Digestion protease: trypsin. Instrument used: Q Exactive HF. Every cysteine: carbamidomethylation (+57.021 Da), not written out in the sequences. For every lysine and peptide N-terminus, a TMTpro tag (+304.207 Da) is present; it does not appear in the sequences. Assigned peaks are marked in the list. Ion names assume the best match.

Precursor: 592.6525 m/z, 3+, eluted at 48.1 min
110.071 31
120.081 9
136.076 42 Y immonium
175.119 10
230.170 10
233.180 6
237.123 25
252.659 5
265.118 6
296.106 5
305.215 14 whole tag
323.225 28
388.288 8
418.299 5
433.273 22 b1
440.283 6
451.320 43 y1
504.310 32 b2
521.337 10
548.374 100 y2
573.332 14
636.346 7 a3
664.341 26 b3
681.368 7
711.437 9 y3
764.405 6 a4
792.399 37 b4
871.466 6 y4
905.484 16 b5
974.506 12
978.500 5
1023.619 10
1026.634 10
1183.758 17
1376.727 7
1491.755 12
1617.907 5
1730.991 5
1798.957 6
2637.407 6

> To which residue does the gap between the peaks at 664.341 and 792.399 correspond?
Delta = 128.058; match: glutamine (Q) (residue mass 128.059).

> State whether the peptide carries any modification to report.
No.

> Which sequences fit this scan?
1) QACQLCYPK (confidence 99%)